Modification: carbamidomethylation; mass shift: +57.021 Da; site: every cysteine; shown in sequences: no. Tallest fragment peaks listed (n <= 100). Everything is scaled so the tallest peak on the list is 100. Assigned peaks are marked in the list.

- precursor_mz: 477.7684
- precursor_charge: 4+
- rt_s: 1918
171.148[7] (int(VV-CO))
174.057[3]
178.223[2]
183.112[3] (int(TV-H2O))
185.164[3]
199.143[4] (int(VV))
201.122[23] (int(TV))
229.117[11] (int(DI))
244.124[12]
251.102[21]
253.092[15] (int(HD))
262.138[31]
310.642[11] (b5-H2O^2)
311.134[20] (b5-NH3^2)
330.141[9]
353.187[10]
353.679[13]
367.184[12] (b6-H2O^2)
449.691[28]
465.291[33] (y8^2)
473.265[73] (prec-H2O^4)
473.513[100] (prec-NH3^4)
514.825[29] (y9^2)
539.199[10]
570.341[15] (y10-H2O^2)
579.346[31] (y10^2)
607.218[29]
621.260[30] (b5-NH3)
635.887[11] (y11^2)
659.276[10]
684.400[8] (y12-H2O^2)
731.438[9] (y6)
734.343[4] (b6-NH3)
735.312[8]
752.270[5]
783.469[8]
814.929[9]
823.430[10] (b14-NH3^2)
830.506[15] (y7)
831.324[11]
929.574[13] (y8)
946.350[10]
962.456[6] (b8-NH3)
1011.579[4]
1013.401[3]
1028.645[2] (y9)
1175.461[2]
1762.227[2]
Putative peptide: QEKHDIEVVVDRLTVK
Confidence in the match: 0.90
PTMs: none | Theoretical neutral mass: 1907.0476 Da | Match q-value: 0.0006 | Precursor neutral mass: 1907.044 Da | Stretches of unproven order: Q1-D5, D11-K16

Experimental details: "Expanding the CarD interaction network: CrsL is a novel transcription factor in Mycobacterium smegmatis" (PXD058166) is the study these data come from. Species: Mycolicibacterium smegmatis. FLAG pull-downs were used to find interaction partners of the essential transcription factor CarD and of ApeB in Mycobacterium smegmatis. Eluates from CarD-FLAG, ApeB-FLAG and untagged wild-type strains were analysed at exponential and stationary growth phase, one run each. Anti-FLAG M2 resin immunoprecipitation from lysates, elution with 3x FLAG peptide, tryptic digestion; nanoLC on Acclaim PepMap100 50 cm column coupled to Orbitrap Fusion Lumos, label-free. Recorded for this sample: material: cells; genotype: CarD-FLAG; treatment: anhydrotetracycline induction; dose: 1 ng/mL anhydrotetracycline; time: exponential phase (6 h); medium: Middlebrook 7H9 with 0.2% glycerol and 0.05% Tween 80; extract: anti-FLAG immunoprecipitation eluate. Proteolysis: trypsin. Measured on Orbitrap Fusion Lumos (HCD).